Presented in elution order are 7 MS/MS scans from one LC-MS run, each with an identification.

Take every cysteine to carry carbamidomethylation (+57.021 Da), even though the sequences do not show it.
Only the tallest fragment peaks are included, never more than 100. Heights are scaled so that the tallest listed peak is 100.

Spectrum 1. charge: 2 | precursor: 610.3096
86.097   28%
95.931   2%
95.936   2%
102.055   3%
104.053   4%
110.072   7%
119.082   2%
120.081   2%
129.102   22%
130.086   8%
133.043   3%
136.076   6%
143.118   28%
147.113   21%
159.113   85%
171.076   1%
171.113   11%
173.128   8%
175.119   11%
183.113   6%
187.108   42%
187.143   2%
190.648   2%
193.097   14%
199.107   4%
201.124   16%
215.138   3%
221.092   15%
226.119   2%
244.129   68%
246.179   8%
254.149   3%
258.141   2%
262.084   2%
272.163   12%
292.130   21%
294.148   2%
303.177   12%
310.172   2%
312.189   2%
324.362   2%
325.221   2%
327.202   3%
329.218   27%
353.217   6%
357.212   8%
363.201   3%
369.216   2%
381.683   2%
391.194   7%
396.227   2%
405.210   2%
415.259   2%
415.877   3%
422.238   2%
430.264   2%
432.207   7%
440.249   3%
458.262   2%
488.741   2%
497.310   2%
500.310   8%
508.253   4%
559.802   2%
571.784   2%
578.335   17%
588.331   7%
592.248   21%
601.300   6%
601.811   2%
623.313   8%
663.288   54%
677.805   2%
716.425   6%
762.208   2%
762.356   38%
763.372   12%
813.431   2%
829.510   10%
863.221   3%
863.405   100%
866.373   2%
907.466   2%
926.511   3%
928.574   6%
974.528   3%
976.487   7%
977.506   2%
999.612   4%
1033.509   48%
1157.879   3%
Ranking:
* SVGITVACEQR (very strong, 99%)
Peak identities: 175.119 y1 | 303.177 y2 | 592.248 y4 | 663.288 y5 | 762.356 y6 | 381.683 y6++ | 863.405 y7 | 432.207 y7++ | 976.487 y8 | 1033.509 y9 | 187.108 b2 | 244.129 b3 | 357.212 b4 | 458.262 b5 | 508.253 y9-H2O++ | 226.119 b3-H2O | 440.249 b5-H2O | 159.113 a2 | 329.218 a4 | 430.264 a5 | 601.300 prec-H2O++ | 143.118 int. GI-CO | 171.113 int. GI | 173.128 int. TV-CO | 183.113 int. TV-H2O | 187.143 int. IT-CO | 201.124 int. TV | 215.138 int. IT | 254.149 int. GIT-H2O | 272.163 int. GIT | 86.097 imm(L/I) | 102.055 imm(E) | 133.043 imm(C(cam))

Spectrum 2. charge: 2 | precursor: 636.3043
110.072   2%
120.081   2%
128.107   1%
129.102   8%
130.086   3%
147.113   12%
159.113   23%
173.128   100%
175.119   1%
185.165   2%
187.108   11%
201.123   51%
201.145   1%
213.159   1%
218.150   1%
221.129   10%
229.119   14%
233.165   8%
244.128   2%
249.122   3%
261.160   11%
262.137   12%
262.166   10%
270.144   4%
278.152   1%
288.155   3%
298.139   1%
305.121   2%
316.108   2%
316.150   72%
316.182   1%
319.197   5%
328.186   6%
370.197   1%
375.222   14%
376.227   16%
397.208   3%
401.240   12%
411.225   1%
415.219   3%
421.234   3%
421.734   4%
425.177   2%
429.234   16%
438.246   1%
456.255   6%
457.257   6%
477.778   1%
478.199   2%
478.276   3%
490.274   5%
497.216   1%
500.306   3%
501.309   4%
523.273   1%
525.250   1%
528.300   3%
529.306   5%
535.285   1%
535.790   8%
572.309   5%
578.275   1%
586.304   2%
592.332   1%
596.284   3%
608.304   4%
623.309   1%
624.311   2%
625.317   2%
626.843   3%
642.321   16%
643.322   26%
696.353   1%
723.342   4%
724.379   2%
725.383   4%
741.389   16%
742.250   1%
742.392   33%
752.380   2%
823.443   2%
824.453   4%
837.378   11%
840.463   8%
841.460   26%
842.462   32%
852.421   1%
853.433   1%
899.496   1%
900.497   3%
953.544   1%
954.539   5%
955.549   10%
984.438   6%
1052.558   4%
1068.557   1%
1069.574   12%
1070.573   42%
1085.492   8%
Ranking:
* SVTFNDTTQMK (strong, 90%)
Peak identities: 147.113 y1 | 278.152 y2 | 608.304 y5 | 837.378 y7 | 984.438 y8 | 1085.492 y9 | 187.108 b2 | 288.155 b3 | 129.102 y1-H2O | 130.086 y1-NH3 | 270.144 b3-H2O | 159.113 a2 | 120.081 imm(F)

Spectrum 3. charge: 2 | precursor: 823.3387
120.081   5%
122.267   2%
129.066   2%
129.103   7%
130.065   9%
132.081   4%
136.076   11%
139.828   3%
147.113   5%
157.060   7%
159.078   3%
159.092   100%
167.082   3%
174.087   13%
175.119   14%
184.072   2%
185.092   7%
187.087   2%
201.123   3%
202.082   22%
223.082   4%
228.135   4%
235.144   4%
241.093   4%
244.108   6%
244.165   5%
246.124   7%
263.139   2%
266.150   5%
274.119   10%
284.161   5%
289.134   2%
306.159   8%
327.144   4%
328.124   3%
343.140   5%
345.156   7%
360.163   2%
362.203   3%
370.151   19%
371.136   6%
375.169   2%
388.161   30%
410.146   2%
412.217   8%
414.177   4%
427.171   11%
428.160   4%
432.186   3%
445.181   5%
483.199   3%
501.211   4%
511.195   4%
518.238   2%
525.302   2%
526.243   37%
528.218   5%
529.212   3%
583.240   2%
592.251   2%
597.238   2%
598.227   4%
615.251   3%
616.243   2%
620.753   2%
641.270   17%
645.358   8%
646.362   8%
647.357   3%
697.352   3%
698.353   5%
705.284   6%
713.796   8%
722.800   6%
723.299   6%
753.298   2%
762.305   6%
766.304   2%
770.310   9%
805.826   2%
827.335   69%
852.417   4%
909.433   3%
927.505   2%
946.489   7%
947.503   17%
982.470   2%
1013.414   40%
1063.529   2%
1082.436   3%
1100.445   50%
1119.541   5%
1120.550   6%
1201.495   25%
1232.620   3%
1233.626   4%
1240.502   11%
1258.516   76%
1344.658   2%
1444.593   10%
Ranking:
* NSWGTSWGEDGYMR (very strong, 99%)
Peak identities: 175.119 y1 | 306.159 y2 | 526.243 y4 | 641.270 y5 | 770.310 y6 | 827.335 y7 | 1013.414 y8 | 1100.445 y9 | 1201.495 y10 | 1258.516 y11 | 1444.593 y12 | 722.800 y12++ | 202.082 b2 | 388.161 b3 | 445.181 b4 | 289.134 y2-NH3 | 1082.436 y9-H2O | 592.251 y10-H2O++ | 1240.502 y11-H2O | 620.753 y11-H2O++ | 713.796 y12-H2O++ | 184.072 b2-H2O | 370.151 b3-H2O | 371.136 b3-NH3 | 427.171 b4-H2O | 428.160 b4-NH3 | 528.218 b5-H2O | 615.251 b6-H2O | 174.087 a2 | 360.163 a3 | 159.078 int. GT | 244.108 int. WG | 246.124 int. SW-CO | 274.119 int. SW | 327.144 int. WGT-H2O | 345.156 int. WGT | 375.169 int. TSW | 432.186 int. SWGT | 136.076 imm(Y) | 159.092 imm(W) | 723.299 y12++ 13C

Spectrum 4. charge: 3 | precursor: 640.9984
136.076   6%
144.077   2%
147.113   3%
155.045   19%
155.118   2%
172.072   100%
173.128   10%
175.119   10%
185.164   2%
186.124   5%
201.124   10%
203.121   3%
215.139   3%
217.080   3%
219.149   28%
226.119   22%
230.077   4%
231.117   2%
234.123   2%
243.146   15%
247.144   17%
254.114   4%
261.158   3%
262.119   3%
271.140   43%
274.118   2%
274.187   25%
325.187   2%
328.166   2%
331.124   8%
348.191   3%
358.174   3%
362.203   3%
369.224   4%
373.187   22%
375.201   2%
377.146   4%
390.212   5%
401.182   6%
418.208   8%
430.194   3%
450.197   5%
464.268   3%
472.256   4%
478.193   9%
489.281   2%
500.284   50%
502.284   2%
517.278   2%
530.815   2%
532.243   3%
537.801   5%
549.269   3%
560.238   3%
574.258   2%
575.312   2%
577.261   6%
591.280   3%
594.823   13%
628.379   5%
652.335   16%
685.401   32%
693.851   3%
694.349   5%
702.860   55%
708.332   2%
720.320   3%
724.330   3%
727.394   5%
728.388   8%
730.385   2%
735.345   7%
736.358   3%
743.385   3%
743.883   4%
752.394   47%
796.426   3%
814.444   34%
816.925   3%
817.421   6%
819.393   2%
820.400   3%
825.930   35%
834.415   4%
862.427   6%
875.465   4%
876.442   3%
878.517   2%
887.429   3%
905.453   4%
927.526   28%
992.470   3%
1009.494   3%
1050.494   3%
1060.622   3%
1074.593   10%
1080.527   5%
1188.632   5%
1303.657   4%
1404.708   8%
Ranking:
* GNVFVTDNFLEGKPEVR (very strong, 99%)
Peak identities: 175.119 y1 | 274.187 y2 | 500.284 y4 | 628.379 y5 | 685.401 y6 | 814.444 y7 | 927.526 y8 | 464.268 y8++ | 1074.593 y9 | 537.801 y9++ | 1188.632 y10 | 594.823 y10++ | 1303.657 y11 | 652.335 y11++ | 1404.708 y12 | 702.860 y12++ | 752.394 y13++ | 825.930 y14++ | 875.465 y15++ | 172.072 b2 | 271.140 b3 | 418.208 b4 | 517.278 b5 | 796.426 y7-H2O | 693.851 y12-H2O++ | 694.349 y12-NH3++ | 743.385 y13-H2O++ | 743.883 y13-NH3++ | 816.925 y14-H2O++ | 817.421 y14-NH3++ | 155.045 b2-NH3 | 254.114 b3-NH3 | 401.182 b4-NH3 | 144.077 a2 | 243.146 a3 | 390.212 a4 | 489.281 a5 | 173.128 int. VT-CO | 186.124 int. GK | 201.124 int. VT | 217.080 int. TD | 219.149 int. VF-CO | 230.077 int. DN | 234.123 int. NF-CO | 247.144 int. VF | 261.158 int. FL | 262.119 int. NF | 331.124 int. TDN | 348.191 int. FVT | 375.201 int. NFL | 377.146 int. DNF | 430.194 int. VTDN | 478.193 int. TDNF

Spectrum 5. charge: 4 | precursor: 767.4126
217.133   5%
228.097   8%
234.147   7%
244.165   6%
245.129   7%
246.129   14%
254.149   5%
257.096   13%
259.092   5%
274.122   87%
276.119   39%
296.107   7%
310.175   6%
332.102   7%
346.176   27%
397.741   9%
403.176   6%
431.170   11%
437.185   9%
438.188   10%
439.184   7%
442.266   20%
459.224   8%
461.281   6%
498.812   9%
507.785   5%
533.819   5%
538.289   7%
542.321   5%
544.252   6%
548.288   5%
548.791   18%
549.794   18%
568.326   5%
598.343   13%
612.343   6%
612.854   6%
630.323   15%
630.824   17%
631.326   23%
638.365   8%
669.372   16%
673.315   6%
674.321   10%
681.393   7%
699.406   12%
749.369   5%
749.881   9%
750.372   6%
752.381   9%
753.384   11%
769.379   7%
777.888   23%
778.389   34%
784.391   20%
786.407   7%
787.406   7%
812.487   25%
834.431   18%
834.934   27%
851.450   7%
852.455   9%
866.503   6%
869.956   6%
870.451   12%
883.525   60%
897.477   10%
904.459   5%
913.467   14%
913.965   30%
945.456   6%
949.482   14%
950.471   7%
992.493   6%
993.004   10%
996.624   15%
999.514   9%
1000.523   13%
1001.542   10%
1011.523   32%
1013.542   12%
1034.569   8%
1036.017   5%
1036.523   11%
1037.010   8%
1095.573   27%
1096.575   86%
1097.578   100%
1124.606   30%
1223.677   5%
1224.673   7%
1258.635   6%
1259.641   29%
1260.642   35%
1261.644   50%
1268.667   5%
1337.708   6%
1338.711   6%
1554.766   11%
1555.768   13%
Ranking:
* KLENLTLALSSASAIGCNVINIDAHNLSK (very strong, 99%)
Peak identities: 234.147 y2 | 461.281 y4 | 669.372 y6 | 784.391 y7 | 897.477 y8 | 1011.523 y9 | 1124.606 y10 | 1223.677 y11 | 612.343 y11++ | 1337.708 y12 | 749.369 y13++ | 1554.766 y14 | 777.888 y14++ | 834.431 y15++ | 869.956 y16++ | 913.467 y17++ | 992.493 y19++ | 1036.017 y20++ | 752.381 y22+++ | 699.406 b6 | 812.487 b7 | 883.525 b8 | 442.266 b8++ | 996.624 b9 | 498.812 b9++ | 542.321 b10++ | 769.379 y14-NH3++ | 904.459 y17-H2O++ | 681.393 b6-H2O | 397.741 b7-H2O++ | 866.503 b8-NH3 | 533.819 b10-NH3++ | 1224.673 b12-NH3 | 612.854 b12-NH3++ | 913.965 b18-NH3++ | 332.102 int. GCN | 431.170 int. GCNV | 778.389 y14++ 13C | 834.934 y15++ 13C | 870.451 y16++ 13C | 1036.523 y20++ 13C | 1338.711 y12 13C | 1555.768 y14 13C

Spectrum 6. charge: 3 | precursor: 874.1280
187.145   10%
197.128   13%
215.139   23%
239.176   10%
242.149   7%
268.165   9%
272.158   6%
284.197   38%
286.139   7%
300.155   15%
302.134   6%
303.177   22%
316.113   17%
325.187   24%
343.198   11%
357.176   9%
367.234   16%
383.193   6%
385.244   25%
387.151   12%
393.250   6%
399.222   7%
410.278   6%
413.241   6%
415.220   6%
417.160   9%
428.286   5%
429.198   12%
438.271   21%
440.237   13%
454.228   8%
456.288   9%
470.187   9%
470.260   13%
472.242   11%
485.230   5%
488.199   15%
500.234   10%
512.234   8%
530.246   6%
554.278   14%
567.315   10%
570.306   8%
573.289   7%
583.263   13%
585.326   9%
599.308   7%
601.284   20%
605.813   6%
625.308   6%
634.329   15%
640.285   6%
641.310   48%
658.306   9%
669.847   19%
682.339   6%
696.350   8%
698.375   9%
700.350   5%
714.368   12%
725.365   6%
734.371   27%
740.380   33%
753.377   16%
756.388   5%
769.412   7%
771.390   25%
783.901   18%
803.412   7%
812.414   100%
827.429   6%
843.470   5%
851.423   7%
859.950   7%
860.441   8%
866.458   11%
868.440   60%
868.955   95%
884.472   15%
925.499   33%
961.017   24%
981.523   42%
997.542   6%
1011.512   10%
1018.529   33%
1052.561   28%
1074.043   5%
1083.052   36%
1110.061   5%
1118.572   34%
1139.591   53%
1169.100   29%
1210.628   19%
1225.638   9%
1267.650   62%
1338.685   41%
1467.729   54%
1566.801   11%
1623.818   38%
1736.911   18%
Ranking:
* GILTAEDAILGVEAGASAIQVSNHGAR (very strong, 99%)
Peak identities: 303.177 y3 | 440.237 y4 | 554.278 y5 | 641.310 y6 | 740.380 y7 | 868.440 y8 | 981.523 y9 | 1052.561 y10 | 1139.591 y11 | 1210.628 y12 | 605.813 y12++ | 1267.650 y13 | 634.329 y13++ | 1338.685 y14 | 669.847 y14++ | 1467.729 y15 | 734.371 y15++ | 1566.801 y16 | 783.901 y16++ | 1623.818 y17 | 812.414 y17++ | 1736.911 y18 | 868.955 y18++ | 925.499 y19++ | 961.017 y20++ | 1018.529 y21++ | 1083.052 y22++ | 1118.572 y23++ | 1169.100 y24++ | 1225.638 y25++ | 284.197 b3 | 385.244 b4 | 585.326 b6 | 700.350 b7 | 771.390 b8 | 884.472 b9 | 725.365 y15-H2O++ | 803.412 y17-H2O++ | 859.950 y18-H2O++ | 860.441 y18-NH3++ | 1074.043 y22-H2O++ | 1110.061 y23-NH3++ | 367.234 b4-H2O | 438.271 b5-H2O | 567.315 b6-H2O | 682.339 b7-H2O | 753.377 b8-H2O | 866.458 b9-H2O | 187.145 int. LT-CO | 197.128 int. LT-H2O | 215.139 int. LT | 242.149 int. IQ | 272.158 int. SAI | 286.139 int. GVE | 300.155 int. DAI | 302.134 int. TAE | 316.113 int. AED | 343.198 int. ASAI | 357.176 int. GVEA | 387.151 int. AEDA | 399.222 int. LGVE | 413.241 int. DAIL | 415.220 int. LTAE | 417.160 int. TAED | 429.198 int. EDAI

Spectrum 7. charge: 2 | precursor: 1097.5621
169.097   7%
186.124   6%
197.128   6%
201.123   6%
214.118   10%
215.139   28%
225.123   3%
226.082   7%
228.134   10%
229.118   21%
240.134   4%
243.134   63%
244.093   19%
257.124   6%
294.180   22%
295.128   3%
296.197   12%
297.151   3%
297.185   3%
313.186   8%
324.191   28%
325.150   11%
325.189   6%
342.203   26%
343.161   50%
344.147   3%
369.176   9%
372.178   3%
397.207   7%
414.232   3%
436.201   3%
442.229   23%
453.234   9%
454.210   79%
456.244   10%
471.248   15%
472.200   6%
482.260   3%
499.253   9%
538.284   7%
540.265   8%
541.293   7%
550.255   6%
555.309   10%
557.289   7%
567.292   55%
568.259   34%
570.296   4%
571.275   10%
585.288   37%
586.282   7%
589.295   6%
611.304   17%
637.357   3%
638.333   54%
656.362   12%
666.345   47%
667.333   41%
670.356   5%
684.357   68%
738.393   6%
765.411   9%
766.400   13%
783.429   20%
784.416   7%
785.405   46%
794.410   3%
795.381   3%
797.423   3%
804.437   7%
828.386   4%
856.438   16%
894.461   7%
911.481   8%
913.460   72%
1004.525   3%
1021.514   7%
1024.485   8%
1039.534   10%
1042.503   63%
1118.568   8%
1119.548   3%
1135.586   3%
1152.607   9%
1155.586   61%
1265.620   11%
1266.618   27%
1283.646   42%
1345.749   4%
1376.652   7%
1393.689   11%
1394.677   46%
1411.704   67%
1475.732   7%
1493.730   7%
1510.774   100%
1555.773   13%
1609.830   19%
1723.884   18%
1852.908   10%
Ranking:
* ELVENVVQQLEGAFALCFK (very strong, 99%)
Peak identities: 294.180 y2 | 454.210 y3 | 567.292 y4 | 638.333 y5 | 785.405 y6 | 856.438 y7 | 913.460 y8 | 1042.503 y9 | 1155.586 y10 | 1283.646 y11 | 1411.704 y12 | 1510.774 y13 | 1609.830 y14 | 1723.884 y15 | 1852.908 y16 | 243.134 b2 | 342.203 b3 | 471.248 b4 | 585.288 b5 | 684.357 b6 | 783.429 b7 | 911.481 b8 | 1039.534 b9 | 436.201 y3-H2O | 1024.485 y9-H2O | 1266.618 y11-NH3 | 1393.689 y12-H2O | 1394.677 y12-NH3 | 1493.730 y13-NH3 | 225.123 b2-H2O | 324.191 b3-H2O | 453.234 b4-H2O | 568.259 b5-NH3 | 666.345 b6-H2O | 667.333 b6-NH3 | 765.411 b7-H2O | 766.400 b7-NH3 | 894.461 b8-NH3 | 1135.586 b10-NH3 | 215.139 a2 | 557.289 a5 | 656.362 a6 | 186.124 int. NV-CO | 201.123 int. VE-CO | 214.118 int. NV | 226.082 int. EN-H2O | 228.134 int. VQ | 229.118 int. VE | 244.093 int. EN | 257.124 int. QQ | 313.186 int. NVV | 325.150 int. VEN-H2O | 343.161 int. VEN | 442.229 int. VENV | 456.244 int. LVEN | 499.253 int. QQLE

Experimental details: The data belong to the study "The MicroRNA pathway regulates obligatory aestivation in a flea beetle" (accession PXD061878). Taxon: Psylliodes chrysocephalus. The sample: material: whole body, adult females (pool of 4). Protein cleavage by trypsin. Acquisition details: instrument Q Exactive, fragmentation HCD.